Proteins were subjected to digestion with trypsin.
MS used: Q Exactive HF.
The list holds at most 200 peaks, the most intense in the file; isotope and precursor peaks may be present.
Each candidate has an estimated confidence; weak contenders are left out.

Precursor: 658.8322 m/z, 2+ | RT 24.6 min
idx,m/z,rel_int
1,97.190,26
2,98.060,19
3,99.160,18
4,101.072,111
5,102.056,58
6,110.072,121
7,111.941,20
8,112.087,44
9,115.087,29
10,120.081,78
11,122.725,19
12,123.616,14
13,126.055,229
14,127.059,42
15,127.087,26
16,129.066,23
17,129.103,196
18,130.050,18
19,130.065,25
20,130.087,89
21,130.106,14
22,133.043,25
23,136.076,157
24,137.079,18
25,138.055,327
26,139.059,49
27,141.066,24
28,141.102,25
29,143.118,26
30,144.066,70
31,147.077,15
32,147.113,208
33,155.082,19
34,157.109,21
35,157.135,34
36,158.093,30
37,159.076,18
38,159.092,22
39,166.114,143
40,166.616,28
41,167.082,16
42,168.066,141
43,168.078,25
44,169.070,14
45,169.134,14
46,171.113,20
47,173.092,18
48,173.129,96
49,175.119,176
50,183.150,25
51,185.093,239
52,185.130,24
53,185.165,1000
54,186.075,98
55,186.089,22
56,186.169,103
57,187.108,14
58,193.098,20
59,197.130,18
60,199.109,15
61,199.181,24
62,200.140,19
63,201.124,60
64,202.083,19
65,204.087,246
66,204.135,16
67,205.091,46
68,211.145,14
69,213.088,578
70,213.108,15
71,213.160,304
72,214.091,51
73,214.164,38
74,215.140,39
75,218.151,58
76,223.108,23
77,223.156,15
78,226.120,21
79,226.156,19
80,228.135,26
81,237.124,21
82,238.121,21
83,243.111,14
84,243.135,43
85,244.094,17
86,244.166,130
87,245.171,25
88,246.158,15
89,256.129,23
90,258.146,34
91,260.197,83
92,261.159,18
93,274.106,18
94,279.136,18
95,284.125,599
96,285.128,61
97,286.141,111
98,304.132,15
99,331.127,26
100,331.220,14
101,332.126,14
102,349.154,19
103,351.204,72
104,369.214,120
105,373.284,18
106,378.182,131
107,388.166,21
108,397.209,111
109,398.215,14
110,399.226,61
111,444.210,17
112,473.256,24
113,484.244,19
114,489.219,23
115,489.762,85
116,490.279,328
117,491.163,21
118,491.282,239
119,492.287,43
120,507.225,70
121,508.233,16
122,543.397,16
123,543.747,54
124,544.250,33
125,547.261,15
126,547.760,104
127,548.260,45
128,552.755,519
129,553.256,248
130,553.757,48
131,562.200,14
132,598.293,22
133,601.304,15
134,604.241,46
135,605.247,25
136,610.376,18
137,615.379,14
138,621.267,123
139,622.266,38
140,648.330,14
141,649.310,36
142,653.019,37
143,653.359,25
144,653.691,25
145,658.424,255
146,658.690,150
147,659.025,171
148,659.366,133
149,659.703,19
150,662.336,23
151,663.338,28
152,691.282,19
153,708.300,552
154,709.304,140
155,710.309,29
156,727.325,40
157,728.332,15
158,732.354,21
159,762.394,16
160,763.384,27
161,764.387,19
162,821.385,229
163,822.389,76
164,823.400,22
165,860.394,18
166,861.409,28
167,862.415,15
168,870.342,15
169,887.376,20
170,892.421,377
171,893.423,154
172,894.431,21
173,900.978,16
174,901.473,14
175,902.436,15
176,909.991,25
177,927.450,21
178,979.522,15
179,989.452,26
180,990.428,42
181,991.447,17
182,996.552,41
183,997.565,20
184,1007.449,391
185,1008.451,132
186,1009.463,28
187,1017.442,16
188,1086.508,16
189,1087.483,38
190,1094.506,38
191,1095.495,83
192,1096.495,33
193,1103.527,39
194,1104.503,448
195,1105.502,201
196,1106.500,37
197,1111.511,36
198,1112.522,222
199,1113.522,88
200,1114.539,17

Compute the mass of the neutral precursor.
In daltons, 1315.650, from (m/z − 1.00728) × 2.

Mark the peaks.
immonium E = 102.056; y1-H2O = 129.103; y1-NH3 = 130.087; immonium C(cam) = 133.043; y1 = 147.113; int. AL-CO = 157.135; int. IP-CO = 183.150; int. PD-CO = 185.093; int. AL = 185.130; a2 = 185.165; a2 isotope = 186.169; y2-H2O = 200.140; y2-NH3 = 201.124; int. SN = 202.083; int. IP = 211.145; int. PD = 213.088; b2 = 213.160; int. PD isotope = 214.091; b2 isotope = 214.164; y2 = 218.151; int. NE = 244.094; int. PDA = 284.125; int. PDA isotope = 285.128; int. SNE = 331.127; y3 = 378.182; int. IPDA = 397.209; int. IPDA isotope = 398.215; int. LSNE = 444.210; int. PDALS = 484.244; y4-H2O = 489.219; y4 = 507.225; y4 isotope = 508.233; y10-H2O++ = 543.747; y10-H2O++ isotope = 544.250; y10++ = 552.755; y10++ isotope = 553.256; y10++ 2nd isotope = 553.757; y5-NH3 = 604.241; y5-NH3 isotope = 605.247; y5 = 621.267; y5 isotope = 622.266; y6 = 708.300; y6 isotope = 709.304; y6 2nd isotope = 710.309; y7 = 821.385; y7 isotope = 822.389; y8 = 892.421; y8 isotope = 893.423; y8 2nd isotope = 894.431; y9-NH3 = 990.428; y9 = 1007.449; y9 isotope = 1008.451; y9 2nd isotope = 1009.463; y10-NH3 = 1087.483; y10 = 1104.503; y10 isotope = 1105.502; y10 2nd isotope = 1106.500

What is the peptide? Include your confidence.
VIPDALSNEC[+57.0215]AK (secure, 99%)

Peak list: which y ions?
y1, y2, y3, y4, y5, y6, y7, y8, y9 and y10.

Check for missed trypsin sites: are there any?
Missed sites: 0.

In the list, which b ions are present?
b2.